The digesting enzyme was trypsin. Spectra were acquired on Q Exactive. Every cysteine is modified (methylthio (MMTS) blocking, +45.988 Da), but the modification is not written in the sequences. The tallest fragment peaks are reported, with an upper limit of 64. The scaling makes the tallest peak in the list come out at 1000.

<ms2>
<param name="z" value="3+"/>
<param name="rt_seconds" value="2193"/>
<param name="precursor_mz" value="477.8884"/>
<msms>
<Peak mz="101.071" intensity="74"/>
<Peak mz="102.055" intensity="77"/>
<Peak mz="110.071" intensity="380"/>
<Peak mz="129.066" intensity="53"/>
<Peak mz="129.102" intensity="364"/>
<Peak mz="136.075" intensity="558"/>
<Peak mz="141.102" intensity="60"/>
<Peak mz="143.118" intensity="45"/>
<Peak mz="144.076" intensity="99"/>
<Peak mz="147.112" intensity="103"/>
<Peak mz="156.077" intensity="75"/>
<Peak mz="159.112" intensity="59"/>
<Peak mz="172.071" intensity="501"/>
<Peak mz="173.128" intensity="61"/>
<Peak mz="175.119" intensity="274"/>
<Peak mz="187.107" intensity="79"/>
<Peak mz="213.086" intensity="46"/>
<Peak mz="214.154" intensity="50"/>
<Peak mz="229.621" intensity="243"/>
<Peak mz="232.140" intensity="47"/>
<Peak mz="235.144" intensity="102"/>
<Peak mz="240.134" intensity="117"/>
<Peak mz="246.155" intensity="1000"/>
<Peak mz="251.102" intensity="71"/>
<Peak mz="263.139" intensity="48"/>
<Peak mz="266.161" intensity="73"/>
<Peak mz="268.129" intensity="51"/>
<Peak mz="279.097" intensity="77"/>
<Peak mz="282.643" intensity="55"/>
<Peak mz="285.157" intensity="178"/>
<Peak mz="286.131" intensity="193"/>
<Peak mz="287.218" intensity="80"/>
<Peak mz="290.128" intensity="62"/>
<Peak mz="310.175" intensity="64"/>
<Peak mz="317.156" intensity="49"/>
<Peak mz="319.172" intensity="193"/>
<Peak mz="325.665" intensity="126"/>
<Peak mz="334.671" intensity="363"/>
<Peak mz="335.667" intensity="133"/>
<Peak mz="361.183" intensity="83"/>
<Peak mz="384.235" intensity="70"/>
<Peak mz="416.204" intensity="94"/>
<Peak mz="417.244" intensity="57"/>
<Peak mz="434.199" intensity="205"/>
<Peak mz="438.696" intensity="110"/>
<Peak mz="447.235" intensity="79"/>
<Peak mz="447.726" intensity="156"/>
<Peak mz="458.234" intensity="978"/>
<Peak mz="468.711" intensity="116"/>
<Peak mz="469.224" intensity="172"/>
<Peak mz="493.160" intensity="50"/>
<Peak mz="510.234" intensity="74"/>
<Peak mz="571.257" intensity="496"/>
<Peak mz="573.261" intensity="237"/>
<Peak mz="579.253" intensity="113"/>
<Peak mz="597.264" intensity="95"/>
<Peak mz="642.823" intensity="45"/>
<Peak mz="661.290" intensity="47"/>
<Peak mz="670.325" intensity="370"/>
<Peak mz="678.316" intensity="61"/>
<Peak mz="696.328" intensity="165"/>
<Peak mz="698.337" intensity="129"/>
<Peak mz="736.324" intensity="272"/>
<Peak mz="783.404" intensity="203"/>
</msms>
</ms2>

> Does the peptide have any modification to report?
None.

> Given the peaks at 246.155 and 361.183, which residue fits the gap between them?
The distance between the peaks is 115.028, which fits the residue mass of aspartate (D), 115.027.

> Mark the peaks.
175.119 (y1) | 246.155 (y2) | 361.183 (y3) | 458.234 (y4) | 229.621 (y4++) | 573.261 (y5) | 736.324 (y6) | 266.161 (b2) | 510.234 (b4) | 597.264 (b5) | 696.328 (b6) | 579.253 (b5-H2O) | 290.128 (b5-H2O++) | 678.316 (b6-H2O) | 159.112 (internal-SV-CO) | 187.107 (internal-SV) | 213.086 (internal-DP) | 235.144 (internal-VY-CO) | 251.102 (internal-YD-CO) | 263.139 (internal-VY) | 279.097 (internal-YD) | 102.055 (Imm-E) | 110.071 (Imm-H) | 136.075 (Imm-Y)

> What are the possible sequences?
HKDESVYDPDAR
How sure: 0.99

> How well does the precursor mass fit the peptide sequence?
The error is +0.5 ppm, given a calculated m/z of 477.8882.

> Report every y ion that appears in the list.
y1, y2, y3, y4, y5 and y6.

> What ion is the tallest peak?
For m/z 246.155, the assignment is y2: the last 2 residues (AR), charge 1+.